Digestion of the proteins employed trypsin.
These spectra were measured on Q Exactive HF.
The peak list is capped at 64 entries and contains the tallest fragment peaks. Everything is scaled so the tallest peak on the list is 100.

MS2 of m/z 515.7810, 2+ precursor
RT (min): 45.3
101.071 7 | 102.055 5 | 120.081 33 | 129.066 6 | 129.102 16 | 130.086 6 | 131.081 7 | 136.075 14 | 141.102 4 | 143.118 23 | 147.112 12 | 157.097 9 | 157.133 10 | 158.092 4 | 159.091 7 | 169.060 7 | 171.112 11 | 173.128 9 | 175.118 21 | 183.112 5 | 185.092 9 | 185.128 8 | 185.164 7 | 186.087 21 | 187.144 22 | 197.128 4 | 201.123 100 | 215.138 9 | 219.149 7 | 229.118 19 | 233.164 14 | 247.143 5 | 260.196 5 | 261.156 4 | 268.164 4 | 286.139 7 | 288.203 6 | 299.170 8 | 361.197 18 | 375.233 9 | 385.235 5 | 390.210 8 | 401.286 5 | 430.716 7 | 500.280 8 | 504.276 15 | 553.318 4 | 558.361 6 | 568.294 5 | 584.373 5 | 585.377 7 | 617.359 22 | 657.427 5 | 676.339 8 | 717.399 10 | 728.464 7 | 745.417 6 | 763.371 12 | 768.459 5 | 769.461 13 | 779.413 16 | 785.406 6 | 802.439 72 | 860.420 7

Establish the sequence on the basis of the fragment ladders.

The neutral mass of the precursor (m/z 515.7810, 2+) is 1029.547 Da.

Reading from the C-terminal end, the y series starts at water plus a proton (19.018):
y1 175.118: +156.100 = R
y2 288.203: +113.085 = L/I
y3 375.233: +87.030 = S
y4 504.276: +129.043 = E
y5 617.359: +113.083 = L/I
y6 745.417: +128.058 = Q
y7 802.439: +57.022 = G
Gap from the last y ion to MH+: 228.12 = possibly D + L/I, or E + V (order not shown)

Take a proton (1.007) as the start and read the b series from the N-terminus:
b2 229.118: +228.111 = possibly D + L/I, or E + V, or M + P (order not shown)
b3 286.139: +57.021 = G

Putting the steps together: <228.111>GQLESLR. This is not a full sequence. L stands for leucine or isoleucine, which have the same mass.

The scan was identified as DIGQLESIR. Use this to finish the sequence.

228.111 = DI (calculated 228.111)
The peptide's calculated mass is 1029.545 Da.

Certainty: very strong, 99%
Interpreted peaks:
- 201.123: a2
- 802.439: y7
- 617.359: y5
- 175.118: y1
- 229.118: b2
- 504.276: y4
- 375.233: y3
- 299.170: internal IGQ
- 101.071: Q immonium
- 286.139: b3
- 785.406: y7-NH3
- 745.417: y6
- 288.203: y2
- 102.055: E immonium
- 158.092: y1-NH3